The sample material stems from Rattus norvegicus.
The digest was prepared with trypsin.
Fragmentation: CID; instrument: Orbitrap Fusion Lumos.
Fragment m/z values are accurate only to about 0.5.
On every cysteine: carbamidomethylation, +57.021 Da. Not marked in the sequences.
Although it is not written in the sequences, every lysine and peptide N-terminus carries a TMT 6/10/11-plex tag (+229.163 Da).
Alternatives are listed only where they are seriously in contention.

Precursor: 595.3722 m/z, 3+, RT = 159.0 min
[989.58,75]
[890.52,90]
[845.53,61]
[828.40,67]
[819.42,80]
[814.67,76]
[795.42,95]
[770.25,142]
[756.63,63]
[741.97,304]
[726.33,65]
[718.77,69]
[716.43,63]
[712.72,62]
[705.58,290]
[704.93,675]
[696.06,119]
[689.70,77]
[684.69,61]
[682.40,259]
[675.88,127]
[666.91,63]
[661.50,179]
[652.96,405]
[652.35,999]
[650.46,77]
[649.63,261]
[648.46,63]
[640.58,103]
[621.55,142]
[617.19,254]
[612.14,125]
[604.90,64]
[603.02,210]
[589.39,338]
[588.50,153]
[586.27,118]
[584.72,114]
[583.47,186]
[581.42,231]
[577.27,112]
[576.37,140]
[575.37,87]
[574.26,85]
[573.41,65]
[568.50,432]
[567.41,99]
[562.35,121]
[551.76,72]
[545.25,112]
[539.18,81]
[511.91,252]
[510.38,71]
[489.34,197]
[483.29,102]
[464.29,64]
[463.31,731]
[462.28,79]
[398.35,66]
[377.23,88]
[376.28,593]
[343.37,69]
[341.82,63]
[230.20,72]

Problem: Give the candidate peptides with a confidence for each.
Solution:
  IQQPGIGVISVSK | confident, 99%

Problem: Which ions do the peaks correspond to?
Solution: y1 +K (376.28), y2 +S (463.31), y3 +V (562.35), b1 +I (343.37), b7(2+) (462.28), b8(2+) +V (511.91), b9(2+) +I (568.50), b10(2+) +S (612.14), b11(2+) +V (661.50), b12(2+) +S (704.93), b3-H2O (581.42), b10-H2O(2+) (603.02), b11-H2O(2+) (652.35), b12-H2O(2+) (696.06), y9(2+) or y3-NH3 (545.25), parent-H2O(3+) (589.39), y1 M+1 (377.23), y2 M+1 (464.29)